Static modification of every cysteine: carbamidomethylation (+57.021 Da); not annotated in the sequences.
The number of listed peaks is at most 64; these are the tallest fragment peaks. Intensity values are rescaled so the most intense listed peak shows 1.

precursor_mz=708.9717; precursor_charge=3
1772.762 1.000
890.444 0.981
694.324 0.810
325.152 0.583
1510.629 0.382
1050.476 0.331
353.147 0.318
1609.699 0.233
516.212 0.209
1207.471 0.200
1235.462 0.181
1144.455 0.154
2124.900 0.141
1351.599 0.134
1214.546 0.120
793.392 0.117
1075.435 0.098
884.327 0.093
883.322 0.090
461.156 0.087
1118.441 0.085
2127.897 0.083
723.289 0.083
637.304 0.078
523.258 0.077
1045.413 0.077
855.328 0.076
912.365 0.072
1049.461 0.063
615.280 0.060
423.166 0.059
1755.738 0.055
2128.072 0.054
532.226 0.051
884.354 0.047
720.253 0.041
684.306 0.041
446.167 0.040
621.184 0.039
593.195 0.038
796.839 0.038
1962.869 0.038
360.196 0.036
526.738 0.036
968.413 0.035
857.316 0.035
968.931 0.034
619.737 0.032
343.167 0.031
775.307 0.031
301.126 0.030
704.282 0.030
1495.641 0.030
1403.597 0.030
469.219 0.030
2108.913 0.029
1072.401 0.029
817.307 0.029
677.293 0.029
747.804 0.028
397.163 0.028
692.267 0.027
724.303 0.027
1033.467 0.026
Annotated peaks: y3 = 360.20; y4 = 523.26; y5 = 637.30; y6 = 694.32; y7 = 793.39; y8 = 890.44; y9 = 1050.48; y12 = 1510.63; y13 = 1609.70; y14 = 1772.76; y15^2 = 968.41; b2 = 353.15; b3 = 516.21; b4 = 615.28; b5 = 775.31; b6 = 912.37; b7 = 1075.44; b8 = 1235.46; y3-NH3 = 343.17; y6-NH3 = 677.29; y13-NH3^2 = 796.84; y14-NH3 = 1755.74; a2 = 325.15; a8 = 1207.47; prec = 2124.90; int. HY = 301.13; int. VCH = 397.16; int. YVC = 423.17; int. CHY = 461.16
Candidate peptides:
1) (+26)-YYYVCHYCPVGNYQGR (probable)
Modified residues: an acetaldehyde adduct on the N-terminus | Calculated monoisotopic mass: 2123.8982 Da | Precursor error: -2.3 ppm | Intensity explained: 77% | Backbone bonds with an ion: 13 of 15 | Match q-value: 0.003 | Protein's organism: Mus musculus | Precursor neutral mass: 2123.893 Da

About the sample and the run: The sample comes from Mus musculus. The sample: material: sperm from caudal epididymis; time: 8 weeks old; multiplexed genotypes: Tmem232 knockout and wild type. Digestion protease: trypsin. Acquisition was done on timsTOF Pro. Note that fragments of known charge are reported as if singly charged.